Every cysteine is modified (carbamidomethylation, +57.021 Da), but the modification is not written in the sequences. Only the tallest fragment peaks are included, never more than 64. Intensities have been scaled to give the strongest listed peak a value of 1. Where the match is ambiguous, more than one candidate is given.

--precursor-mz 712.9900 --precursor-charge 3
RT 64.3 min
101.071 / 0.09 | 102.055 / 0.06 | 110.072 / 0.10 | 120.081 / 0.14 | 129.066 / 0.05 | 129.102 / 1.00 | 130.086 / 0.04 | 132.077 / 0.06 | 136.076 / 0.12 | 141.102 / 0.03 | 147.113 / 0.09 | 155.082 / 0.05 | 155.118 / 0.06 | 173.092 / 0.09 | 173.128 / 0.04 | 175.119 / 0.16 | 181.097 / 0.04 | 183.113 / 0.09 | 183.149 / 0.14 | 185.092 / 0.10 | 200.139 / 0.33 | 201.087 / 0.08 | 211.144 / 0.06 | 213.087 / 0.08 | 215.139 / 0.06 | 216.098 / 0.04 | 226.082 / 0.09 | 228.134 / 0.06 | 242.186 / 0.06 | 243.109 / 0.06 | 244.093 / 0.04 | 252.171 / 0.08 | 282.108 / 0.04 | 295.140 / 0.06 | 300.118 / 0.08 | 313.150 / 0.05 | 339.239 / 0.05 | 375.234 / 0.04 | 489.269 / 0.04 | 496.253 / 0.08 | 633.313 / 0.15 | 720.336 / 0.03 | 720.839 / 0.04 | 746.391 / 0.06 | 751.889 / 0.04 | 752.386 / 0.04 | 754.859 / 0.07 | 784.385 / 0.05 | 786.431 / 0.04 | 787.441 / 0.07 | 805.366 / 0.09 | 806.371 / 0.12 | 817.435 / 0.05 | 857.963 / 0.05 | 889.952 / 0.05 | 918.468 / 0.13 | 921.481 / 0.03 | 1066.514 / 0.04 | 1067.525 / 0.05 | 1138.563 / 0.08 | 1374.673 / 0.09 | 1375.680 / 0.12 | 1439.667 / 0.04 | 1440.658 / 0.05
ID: AEDPSQPDSAGYTALHYASR picked at isotope +1 [60%]; or AEDPSQ[Deamidated]PDSAGYTALHYASR [30%]
A deamidated peptide is hard to tell from a heavier isotope of the unmodified one.
Protein match: Ankyrin repeat domain-containing protein 39 (ANKRD39, Q53RE8)
Location: 54-73
Taxon: Homo sapiens
Interpreted peaks for the first candidate:
175.119	y1
633.313	y5
918.468	y8
136.076	immonium Y
110.072	immonium H
173.092	a2
101.071	immonium Q
300.118	int. DPS
201.087	b2
1138.563	y10
496.253	y4
754.859	y14 2+
102.055	immonium E
295.140	int. PSQ-H2O
746.391	y6
817.435	y7
313.150	int. PSQ
282.108	int. DPS-H2O
216.098	int. SAG

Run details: The sample derives from Homo sapiens. enzyme=trypsin. Fragmented by HCD.